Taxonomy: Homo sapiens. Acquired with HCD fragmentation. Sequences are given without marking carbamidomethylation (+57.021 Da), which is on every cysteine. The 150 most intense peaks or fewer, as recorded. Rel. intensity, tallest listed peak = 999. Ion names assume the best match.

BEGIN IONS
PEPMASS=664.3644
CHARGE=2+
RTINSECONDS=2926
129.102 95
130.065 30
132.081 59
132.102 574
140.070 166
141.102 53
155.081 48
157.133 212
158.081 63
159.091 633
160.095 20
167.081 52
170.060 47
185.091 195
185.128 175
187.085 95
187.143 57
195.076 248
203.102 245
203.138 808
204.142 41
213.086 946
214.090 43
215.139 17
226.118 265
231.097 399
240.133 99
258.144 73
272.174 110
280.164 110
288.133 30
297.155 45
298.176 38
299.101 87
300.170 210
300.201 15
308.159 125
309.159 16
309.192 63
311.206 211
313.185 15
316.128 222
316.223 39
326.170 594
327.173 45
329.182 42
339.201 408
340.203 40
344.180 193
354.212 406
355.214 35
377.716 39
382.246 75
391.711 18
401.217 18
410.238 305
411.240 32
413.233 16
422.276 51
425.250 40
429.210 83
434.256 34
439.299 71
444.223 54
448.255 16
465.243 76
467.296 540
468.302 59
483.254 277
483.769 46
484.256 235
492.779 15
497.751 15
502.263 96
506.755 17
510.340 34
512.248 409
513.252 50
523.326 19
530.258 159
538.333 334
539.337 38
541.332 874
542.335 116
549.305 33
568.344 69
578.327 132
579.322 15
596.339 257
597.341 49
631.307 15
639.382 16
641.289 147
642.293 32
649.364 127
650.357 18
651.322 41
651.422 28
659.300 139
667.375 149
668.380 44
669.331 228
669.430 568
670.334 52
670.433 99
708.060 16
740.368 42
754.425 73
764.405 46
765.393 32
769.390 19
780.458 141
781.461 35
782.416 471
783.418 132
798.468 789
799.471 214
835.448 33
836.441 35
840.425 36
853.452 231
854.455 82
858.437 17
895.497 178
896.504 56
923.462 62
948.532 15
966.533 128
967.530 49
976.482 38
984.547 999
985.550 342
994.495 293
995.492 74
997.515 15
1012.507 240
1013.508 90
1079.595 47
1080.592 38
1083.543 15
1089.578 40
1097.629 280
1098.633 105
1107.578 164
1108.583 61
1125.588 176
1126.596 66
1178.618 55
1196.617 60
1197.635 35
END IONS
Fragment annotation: 132.102 is y1, 203.138 is y2, 316.223 is y3, 541.332 is y6, 669.430 is y7, 798.468 is y8, 984.547 is y9, 492.779 is y9++, 1097.629 is y10, 231.097 is b2, 344.180 is b3, 530.258 is b4, 659.300 is b5, 1012.507 is b9, 506.755 is b9++, 1125.588 is b10, 1196.617 is b11, 185.128 is y2-H2O, 780.458 is y8-H2O, 966.533 is y9-H2O, 483.769 is y9-H2O++, 213.086 is b2-H2O, 326.170 is b3-H2O, 512.248 is b4-H2O, 641.289 is b5-H2O, 769.390 is b6-H2O, 923.462 is b8-H2O, 994.495 is b9-H2O, 497.751 is b9-H2O++, 1107.578 is b10-H2O, 1178.618 is b11-H2O, 203.102 is a2, 502.263 is a4, 631.307 is a5, 155.081 is internal-PG, 187.143 is internal-TL-CO, 215.139 is internal-TL, 226.118 is internal-PGA, 240.133 is internal-EK-H2O, 258.144 is internal-EK, 272.174 is internal-LW-CO, 288.133 is internal-WE-CO, 300.170 is internal-LW, 313.185 is internal-GAIA, 316.128 is internal-WE, 339.201 is internal-PGAI, 354.212 is internal-KPGA, 401.217 is internal-TLW, 410.238 is internal-PGAIA, 429.210 is internal-LWE, 444.223 is internal-WEK, 159.091 is W immonium, 160.095 is W immonium isotope, 204.142 is y2 isotope, 214.090 is b2-H2O isotope, 327.173 is b3-H2O isotope, 340.203 is internal-PGAI isotope, 355.214 is internal-KPGA isotope, 411.240 is internal-PGAIA isotope, 513.252 is b4-H2O isotope, 542.335 is y6 isotope, 642.293 is b5-H2O isotope, 670.433 is y7 isotope, 781.461 is y8-H2O isotope, 799.471 is y8 isotope, 967.530 is y9-H2O isotope, 985.550 is y9 isotope, 995.492 is b9-H2O isotope, 1013.508 is b9 isotope, 1098.633 is y10 isotope, 1108.583 is b10-H2O isotope, 1126.596 is b10 isotope
Ranked matches:
- ETLWEKPGAIAL [secure, 99%]
Modified residues: none; Chemical formula: C62H98N14O18; Share of listed intensity explained: 67%; Bonds covered: 8 of 11; Protein: L-serine dehydratase/L-threonine deaminase (SDS, P20132); Protein's organism: Homo sapiens; Measured neutral mass: 1326.714 Da